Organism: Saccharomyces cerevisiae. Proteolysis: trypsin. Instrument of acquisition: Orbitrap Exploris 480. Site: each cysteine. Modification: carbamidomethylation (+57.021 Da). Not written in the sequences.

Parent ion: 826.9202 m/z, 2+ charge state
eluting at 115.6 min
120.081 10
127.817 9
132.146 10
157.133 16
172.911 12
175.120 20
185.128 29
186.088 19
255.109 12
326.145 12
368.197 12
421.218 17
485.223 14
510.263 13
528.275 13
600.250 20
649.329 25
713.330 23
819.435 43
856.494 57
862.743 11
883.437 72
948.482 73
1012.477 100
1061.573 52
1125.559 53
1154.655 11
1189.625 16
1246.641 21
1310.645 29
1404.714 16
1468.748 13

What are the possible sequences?
IAGTGQIEGLLDYM[+15.9949]R
Match confidence: high, 99%

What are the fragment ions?
| m/z | ion |
|---|---|
| 1012.477 | y8 |
| 948.482 | y8-CH4SO |
| 883.437 | y7 |
| 1125.559 | y9 |
| 819.435 | y7-CH4SO |
| 1310.645 | y11 |
| 185.128 | b2 |
| 649.329 | y5-CH4SO |
| 713.330 | y5 |
| 1246.641 | y11-CH4SO |
| 600.250 | y4 |
| 175.120 | y1 |
| 186.088 | internal GQ |
| 421.218 | y3-CH4SO |
| 1189.625 | y10-CH4SO |
| 157.133 | a2 |
| 1404.714 | y13-CH4SO |
| 485.223 | y3 |
| 510.263 | b6-H2O |
| 528.275 | b6 |